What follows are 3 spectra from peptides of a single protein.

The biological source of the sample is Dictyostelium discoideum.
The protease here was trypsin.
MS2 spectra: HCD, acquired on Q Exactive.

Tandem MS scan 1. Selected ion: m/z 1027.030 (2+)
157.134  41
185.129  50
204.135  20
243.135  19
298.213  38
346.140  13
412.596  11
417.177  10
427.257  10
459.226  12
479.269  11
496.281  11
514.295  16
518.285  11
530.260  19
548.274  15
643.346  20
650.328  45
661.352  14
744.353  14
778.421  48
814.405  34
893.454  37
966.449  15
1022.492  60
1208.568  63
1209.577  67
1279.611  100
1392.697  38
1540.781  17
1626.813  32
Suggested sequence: AIIESFLAWEDKNGGFAGK - 0.99
Labelled peaks: 157.134 (a2), 185.129 (b2), 204.135 (y2), 243.135 (int(IE)), 298.213 (b3), 427.257 (b4), 479.269 (y5), 496.281 (b5-H2O), 514.295 (b5), 643.346 (b6-H2O), 650.328 (y7), 661.352 (b6), 778.421 (y8), 893.454 (y9), 1022.492 (y10), 1208.568 (y11), 1209.577 (y11 13C), 1279.611 (y12), 1392.697 (y13), 1626.813 (y15)

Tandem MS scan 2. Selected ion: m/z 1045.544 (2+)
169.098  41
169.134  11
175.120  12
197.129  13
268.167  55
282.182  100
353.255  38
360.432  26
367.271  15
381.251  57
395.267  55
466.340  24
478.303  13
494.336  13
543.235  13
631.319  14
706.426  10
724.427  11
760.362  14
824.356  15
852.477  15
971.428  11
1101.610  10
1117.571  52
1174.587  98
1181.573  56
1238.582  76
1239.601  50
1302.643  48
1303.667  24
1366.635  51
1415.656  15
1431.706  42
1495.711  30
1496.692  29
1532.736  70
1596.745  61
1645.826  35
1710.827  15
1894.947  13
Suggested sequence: VPALLTEQGPLFESNTM[+15.9949]AR - 0.99
Labelled peaks: 169.134 (a2), 175.120 (y1), 197.129 (b2), 268.167 (b3), 282.182 (int(PAL)), 353.255 (a4), 381.251 (b4), 395.267 (int(PALL)), 466.340 (a5), 494.336 (b5), 631.319 (y6-CH4SO), 706.426 (b7-H2O), 724.427 (b7), 760.362 (y7-CH4SO), 824.356 (y7), 852.477 (b8), 971.428 (y8), 1117.571 (y10-CH4SO), 1174.587 (y11-CH4SO), 1181.573 (y10), 1238.582 (y11), 1302.643 (y12-CH4SO), 1366.635 (y12), 1495.711 (y13), 1532.736 (y14-CH4SO), 1596.745 (y14), 1645.826 (y15-CH4SO)

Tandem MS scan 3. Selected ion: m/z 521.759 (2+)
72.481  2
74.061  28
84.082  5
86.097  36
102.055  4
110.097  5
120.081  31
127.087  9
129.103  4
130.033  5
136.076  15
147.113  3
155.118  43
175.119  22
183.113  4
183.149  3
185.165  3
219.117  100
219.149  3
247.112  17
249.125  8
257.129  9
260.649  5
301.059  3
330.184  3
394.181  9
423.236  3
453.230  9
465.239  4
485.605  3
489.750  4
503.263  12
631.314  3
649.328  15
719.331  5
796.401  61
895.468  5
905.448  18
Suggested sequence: M[+15.9949]VFEPTFR - 0.99
Labelled peaks: 74.061 (imm. T), 102.055 (imm. E), 120.081 (imm. F), 175.119 (y1), 183.113 (b2-CH4SO), 219.117 (a2), 247.112 (b2), 249.125 (int(TF)), 260.649 (y4++), 330.184 (b3-CH4SO), 394.181 (b3), 423.236 (y3), 503.263 (y4-NH3), 631.314 (y5-H2O), 649.328 (y5), 796.401 (y6), 895.468 (y7)

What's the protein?
Glutathione S-transferase domain-containing protein (efa1G, B0G141).

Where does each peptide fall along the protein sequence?
VPALLTEQGPLFESNTMAR (53-71), MVFEPTFR (171-178), AIIESFLAWEDKNGGFAGK (383-401).

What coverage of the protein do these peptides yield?
The peptides cover 46 of the 410 residues, i.e. 11%.